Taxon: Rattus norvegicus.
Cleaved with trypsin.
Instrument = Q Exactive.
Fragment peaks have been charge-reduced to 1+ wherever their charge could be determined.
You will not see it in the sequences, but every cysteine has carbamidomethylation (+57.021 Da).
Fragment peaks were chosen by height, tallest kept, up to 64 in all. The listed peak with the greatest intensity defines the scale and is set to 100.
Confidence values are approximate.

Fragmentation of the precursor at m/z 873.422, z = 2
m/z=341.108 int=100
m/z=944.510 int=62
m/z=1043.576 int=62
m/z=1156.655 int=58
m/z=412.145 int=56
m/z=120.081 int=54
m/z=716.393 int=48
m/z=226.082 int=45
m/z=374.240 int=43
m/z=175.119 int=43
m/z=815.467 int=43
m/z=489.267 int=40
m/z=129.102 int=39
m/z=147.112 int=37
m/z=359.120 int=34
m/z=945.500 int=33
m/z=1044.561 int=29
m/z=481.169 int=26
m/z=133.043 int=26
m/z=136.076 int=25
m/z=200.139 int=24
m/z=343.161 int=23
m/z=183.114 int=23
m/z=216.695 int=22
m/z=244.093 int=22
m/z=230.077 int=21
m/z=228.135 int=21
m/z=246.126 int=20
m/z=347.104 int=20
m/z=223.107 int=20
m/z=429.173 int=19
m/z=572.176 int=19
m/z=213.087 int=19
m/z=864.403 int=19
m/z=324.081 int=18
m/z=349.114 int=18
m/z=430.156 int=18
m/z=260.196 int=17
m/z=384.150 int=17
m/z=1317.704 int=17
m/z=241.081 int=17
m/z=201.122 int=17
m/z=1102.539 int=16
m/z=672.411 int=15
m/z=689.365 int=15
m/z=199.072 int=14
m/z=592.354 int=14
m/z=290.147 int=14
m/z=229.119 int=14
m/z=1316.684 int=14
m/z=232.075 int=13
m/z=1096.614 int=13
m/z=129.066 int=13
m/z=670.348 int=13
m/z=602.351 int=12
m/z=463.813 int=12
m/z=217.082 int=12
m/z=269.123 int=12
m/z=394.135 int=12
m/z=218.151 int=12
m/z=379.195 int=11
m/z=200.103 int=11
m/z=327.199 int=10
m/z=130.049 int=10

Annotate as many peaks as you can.
y1-H2O	129.102
Imm-C(cam)	133.043
y1	147.112
internal NL-CO	200.139
internal VE-CO	201.122
b2-H2O	226.082
internal NL	228.135
internal VE	229.119
internal ND	230.077
internal AC	232.075
b2	244.093
y2	260.196
b3-H2O	341.108
internal EVN	343.161
internal DAC	347.104
b3	359.120
y3	374.240
b4-H2O	412.145
b4	430.156
y4	489.267
b5-H2O	572.176
y5	602.351
y6	716.393
y7	815.467
y8	944.510
y9	1043.576
y10	1156.655
y11	1316.684

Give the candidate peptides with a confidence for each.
{"ENDACLVEVNLN(deam)NIK": "strong"}

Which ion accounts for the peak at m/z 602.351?
The signal at m/z 602.351 corresponds to y5, namely the last 5 residues (LNNIK), charge 1+.

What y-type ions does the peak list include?
y1, y2, y3, y4, y5, y6, y7, y8, y9, y10 and y11.

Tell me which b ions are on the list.
b2, b3 and b4.

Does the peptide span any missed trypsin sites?
The peptide contains none.